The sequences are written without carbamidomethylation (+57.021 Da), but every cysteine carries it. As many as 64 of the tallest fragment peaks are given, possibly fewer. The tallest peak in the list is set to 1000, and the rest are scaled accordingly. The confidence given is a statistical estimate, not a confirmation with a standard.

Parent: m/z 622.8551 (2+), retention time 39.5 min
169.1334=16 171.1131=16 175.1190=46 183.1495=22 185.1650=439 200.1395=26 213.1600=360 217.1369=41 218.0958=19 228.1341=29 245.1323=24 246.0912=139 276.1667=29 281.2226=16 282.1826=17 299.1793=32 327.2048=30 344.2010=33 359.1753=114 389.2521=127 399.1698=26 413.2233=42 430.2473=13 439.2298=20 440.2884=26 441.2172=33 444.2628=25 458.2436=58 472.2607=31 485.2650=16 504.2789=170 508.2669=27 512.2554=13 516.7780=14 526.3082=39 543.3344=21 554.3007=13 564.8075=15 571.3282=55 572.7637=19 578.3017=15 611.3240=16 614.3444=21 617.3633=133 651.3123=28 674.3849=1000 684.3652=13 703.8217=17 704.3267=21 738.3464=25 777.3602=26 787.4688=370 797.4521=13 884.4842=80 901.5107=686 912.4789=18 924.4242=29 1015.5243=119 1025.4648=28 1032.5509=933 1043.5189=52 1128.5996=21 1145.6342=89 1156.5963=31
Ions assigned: [(171.1131, "internal-LG"), (175.1190, "y1"), (185.1650, "a2"), (200.1395, "internal-NL-CO"), (213.1600, "b2"), (217.1369, "internal-LM-CO"), (218.0958, "internal-MN-CO"), (228.1341, "internal-NL"), (245.1323, "internal-LM"), (246.0912, "internal-MN"), (276.1667, "y2"), (344.2010, "b3"), (359.1753, "internal-LMN"), (389.2521, "y3"), (430.2473, "a4"), (441.2172, "b4-NH3"), (458.2436, "b4"), (472.2607, "internal-LMNL"), (504.2789, "y4"), (508.2669, "y9-NH3(2+)"), (516.7780, "y9(2+)"), (543.3344, "a5"), (554.3007, "b5-NH3"), (564.8075, "y10-NH3(2+)"), (571.3282, "b5"), (611.3240, "b6-NH3"), (614.3444, "parent-NH3(2+)"), (617.3633, "y5"), (674.3849, "y6"), (787.4688, "y7"), (884.4842, "y8-NH3"), (901.5107, "y8"), (1015.5243, "y9-NH3"), (1032.5509, "y9"), (1128.5996, "y10-NH3"), (1145.6342, "y10")]
Suggested sequence: VLMNLGIDLTR (99%)
Calculated mass: 1243.6958 Da | Bond coverage: 10 of 10 | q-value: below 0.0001 | Source protein: ATP-dependent Clp protease ATP-binding subunit ClpC1 (clpC1, A0A0D8FUM5) | Position in protein: 136-146 | Neutral mass: 1243.696 Da | Stretches of unproven order: none
Probably mixed in: TPIFPFHTWSPDTYR (3+, m/z 622.31): y3 439.2298, y5 651.3123, y6 738.3464, y7 924.4242, y8 1025.4648

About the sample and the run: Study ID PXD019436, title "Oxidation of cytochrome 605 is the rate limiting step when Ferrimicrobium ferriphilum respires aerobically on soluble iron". Sample from Ferrimicrobium acidiphilum DSM 19497. Sample details: strain: DSM 19497; material: cells. Enzyme: trypsin. Run on Orbitrap Fusion, fragmented with HCD.